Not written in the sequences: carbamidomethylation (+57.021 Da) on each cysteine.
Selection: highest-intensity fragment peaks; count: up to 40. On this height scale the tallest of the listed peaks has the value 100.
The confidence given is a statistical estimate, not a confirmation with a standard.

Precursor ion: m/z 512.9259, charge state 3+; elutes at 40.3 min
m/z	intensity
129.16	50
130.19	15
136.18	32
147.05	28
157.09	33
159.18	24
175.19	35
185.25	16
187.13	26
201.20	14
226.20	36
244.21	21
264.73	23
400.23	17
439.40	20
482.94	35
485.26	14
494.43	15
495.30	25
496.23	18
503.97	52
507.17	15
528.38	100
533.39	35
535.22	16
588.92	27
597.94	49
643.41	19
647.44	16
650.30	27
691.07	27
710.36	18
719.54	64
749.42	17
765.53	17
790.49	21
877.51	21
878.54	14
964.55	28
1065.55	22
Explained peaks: 175.19 (y1); 528.38 (y4); 264.73 (y4^2+); 643.41 (y5); 790.49 (y6); 877.51 (y7); 439.40 (y7^2+); 964.55 (y8); 482.94 (y8^2+); 1065.55 (y9); 533.39 (y9^2+); 597.94 (y10^2+); 647.44 (y11^2+); 691.07 (y12^2+); 719.54 (y13^2+); 157.09 (b2); 244.21 (b3); 588.92 (y10-H2O^2+); 710.36 (y13-H2O^2+); 226.20 (b3-H2O); 129.16 (a2); 507.17 (parent-H2O^3+); 878.54 (y7 M+1)
Suggested sequence: VGSVETSSFDPQKR
Confidence: firm
PTMs: none | Formula: C65H105N19O24 | Mass error: -1.4 ppm | Matched intensity: 66% | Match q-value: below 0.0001

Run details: organism=Salmonella phage SPN3US. The sample: material: cells; medium: M9CA medium with glucose. The digest was prepared with trypsin. Recorded on Orbitrap Fusion Lumos. The fragment scans are low resolution (about ±0.5 m/z).